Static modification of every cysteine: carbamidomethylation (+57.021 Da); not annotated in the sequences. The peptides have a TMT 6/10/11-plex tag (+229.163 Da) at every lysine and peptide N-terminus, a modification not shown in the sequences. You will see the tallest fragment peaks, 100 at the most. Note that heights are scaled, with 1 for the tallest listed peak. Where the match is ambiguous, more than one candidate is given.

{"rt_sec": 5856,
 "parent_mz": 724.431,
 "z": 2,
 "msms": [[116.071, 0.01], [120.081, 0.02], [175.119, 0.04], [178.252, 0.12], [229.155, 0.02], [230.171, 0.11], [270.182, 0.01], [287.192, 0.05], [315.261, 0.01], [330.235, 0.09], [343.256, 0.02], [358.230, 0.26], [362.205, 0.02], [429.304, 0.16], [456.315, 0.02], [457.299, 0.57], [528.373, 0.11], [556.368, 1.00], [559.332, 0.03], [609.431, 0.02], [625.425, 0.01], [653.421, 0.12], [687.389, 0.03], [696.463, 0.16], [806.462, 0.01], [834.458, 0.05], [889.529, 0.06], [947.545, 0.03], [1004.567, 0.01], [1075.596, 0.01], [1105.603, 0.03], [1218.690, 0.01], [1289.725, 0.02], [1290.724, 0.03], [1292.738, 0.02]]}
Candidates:
#1 ITDQFIQVVR	0.90
Modified residues: only the fixed ones | Elemental formula: C63[13C]4H111N16[15N]O18 | Matched intensity: 14% | Backbone bonds with an ion: 7 of 9 | Neutral mass: 1446.847 Da | Residues whose order the peaks leave open: T2-D3
Peak assignments:
230.171 → tag ion
889.529 → y7
834.458 → b5
175.119 → y1
687.389 → b4
559.332 → b3
947.545 → b6
1105.603 → y9
120.081 → Imm-F
343.256 → b1
1075.596 → b7
315.261 → a1
806.462 → a5

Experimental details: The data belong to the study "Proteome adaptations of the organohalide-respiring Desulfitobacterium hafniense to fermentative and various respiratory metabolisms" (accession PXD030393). The sample originates from Desulfitobacterium hafniense DCB-2. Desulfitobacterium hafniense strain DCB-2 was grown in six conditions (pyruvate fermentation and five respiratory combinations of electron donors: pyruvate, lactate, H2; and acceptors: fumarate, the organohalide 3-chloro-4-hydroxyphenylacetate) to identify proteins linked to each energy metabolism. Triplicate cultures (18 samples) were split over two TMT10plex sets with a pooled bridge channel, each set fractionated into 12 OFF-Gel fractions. Conditions of this sample: strain: DCB-2; material: cells; extract: OFF-Gel peptide fraction; fraction: 04. The digesting enzyme was trypsin. Spectra were recorded on Orbitrap Fusion Lumos using HCD fragmentation.